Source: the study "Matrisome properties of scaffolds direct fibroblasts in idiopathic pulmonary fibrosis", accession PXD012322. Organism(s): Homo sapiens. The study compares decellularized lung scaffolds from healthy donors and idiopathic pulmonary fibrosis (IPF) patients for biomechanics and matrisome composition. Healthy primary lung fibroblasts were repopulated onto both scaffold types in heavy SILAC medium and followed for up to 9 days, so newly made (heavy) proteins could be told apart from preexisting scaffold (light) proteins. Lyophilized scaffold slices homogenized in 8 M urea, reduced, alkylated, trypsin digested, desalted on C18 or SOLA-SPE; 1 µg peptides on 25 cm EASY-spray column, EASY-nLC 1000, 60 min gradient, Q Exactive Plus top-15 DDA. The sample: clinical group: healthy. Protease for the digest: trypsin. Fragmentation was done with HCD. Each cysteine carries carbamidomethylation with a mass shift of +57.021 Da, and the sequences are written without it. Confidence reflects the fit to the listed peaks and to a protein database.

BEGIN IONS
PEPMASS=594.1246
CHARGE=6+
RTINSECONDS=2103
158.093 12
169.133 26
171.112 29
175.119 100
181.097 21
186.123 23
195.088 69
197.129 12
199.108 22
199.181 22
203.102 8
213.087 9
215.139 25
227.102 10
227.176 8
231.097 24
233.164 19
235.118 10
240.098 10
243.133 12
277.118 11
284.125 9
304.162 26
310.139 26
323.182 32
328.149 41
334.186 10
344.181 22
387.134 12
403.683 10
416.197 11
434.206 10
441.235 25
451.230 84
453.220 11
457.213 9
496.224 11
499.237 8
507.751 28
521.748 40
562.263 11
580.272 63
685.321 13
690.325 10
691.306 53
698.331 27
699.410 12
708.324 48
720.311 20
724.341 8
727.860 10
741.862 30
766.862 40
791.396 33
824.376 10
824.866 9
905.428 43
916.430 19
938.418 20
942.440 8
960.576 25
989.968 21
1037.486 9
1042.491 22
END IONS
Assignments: 175.119: y1, 304.162: y2, 451.230: y3, 580.272: y4, 708.324: y5, 938.418: y7, 1037.486: y8, 698.331: y11²⁺, 766.862: y12²⁺, 824.376: y13²⁺, 916.430: y15²⁺, 989.968: y16²⁺, 195.088: b2, 323.182: b3, 403.683: b7²⁺, 905.428: b8, 453.220: b8²⁺, 1042.491: b9, 521.748: b9²⁺, 685.321: b12²⁺, 457.213: b12³⁺, 741.862: b13²⁺, 791.396: b14²⁺, 158.093: y1-NH3, 434.206: y3-NH3, 562.263: y4-H2O, 690.325: y5-H2O, 691.306: b6-H2O, 169.133: internal PV-CO, 171.112: internal PT-CO, 181.097: internal PT-H2O, 186.123: internal GK, 197.129: internal PV, 199.108: internal PT, 203.102: internal TE-CO, 213.087: internal TE-H2O, 215.139: internal EL-CO, 227.102: internal PE, 231.097: internal TE, 235.118: internal HP, 243.133: internal EL, 277.118: internal EF, 310.139: internal PTE-H2O, 328.149: internal PTE, 334.186: internal PVH, 344.181: internal TEL, 387.134: internal PEC, 441.235: internal PTEL, 496.224: internal DHSR, 720.311: internal PECPVH
Sequences that fit:
- HGKPECPVHPTELVFALDHSRDVTEQEFER	0.99
Modified residues: only the fixed ones
Elemental formula: C155H235N45O50S
Precursor mass error: +2.5 ppm
Share of listed intensity explained: 87%
From protein: Collagen alpha-6(VI) chain (COL6A6, A6NMZ7)
Protein's organism: Homo sapiens